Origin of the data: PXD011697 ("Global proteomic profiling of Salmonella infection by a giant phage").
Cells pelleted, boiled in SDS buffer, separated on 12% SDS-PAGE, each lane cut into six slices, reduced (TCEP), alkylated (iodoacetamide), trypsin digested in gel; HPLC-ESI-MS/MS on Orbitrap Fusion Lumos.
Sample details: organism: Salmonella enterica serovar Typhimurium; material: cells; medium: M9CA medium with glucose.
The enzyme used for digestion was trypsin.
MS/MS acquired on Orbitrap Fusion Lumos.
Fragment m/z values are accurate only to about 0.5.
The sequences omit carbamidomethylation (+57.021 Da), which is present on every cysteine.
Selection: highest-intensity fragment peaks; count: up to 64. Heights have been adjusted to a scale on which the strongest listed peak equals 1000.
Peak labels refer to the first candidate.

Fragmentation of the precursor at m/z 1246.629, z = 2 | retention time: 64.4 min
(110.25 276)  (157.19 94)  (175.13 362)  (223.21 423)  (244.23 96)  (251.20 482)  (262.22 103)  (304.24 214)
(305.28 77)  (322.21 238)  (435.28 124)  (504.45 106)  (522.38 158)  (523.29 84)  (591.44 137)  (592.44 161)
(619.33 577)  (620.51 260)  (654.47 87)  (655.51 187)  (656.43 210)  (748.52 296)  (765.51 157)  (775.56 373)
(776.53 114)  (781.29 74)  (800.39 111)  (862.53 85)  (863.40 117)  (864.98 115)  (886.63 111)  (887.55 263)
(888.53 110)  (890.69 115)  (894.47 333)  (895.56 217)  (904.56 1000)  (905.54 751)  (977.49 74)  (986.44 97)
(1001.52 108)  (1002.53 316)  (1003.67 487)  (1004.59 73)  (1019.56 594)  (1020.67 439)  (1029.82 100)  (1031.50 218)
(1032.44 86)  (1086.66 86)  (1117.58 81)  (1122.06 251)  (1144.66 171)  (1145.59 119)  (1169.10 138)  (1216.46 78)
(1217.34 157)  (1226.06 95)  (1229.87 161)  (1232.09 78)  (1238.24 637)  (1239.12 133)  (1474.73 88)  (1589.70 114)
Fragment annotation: y_1 +R at 175.13; y_2 +S at 262.22; y_5 +PFI at 619.33; y_6 +R at 775.56; y_7 +E at 904.56; y_8 +D at 1019.56; y_18^2 at 1029.82; y_20^2 +AL at 1122.06; b_2 +HI at 251.20; b_3 +A at 322.21; b_4 +L at 435.28; b_8 at 765.51; b_9 +E at 894.47; b_10 +H at 1031.50; b_11 +I at 1144.66; y_1-18 at 157.19; y_2-18 at 244.23; y_7-17 at 887.55; y_8-18 at 1001.52; y_8-17 at 1002.53; y_9-17 at 1117.58; y_21-18^2 at 1169.10; b_3-18 at 304.24; a_2 at 223.21; b_5-18 or y_4-18 at 504.45; y_4 or b_5 at 522.38; y_5+i at 620.51; y_6+i at 776.53; y_7-17+i at 888.53; b_9+i at 895.56; y_8+i at 1020.67; b_10+i at 1032.44; b_11+i at 1145.59
Candidate: HIALSGGEEHIITDDERPFISR, near certain, 99%
Formula: C108H170N32O36
Calculated monoisotopic mass: 2491.2455 Da
Matched intensity: 61%
Bonds covered: 13 of 21
Measured neutral mass: 2491.243 Da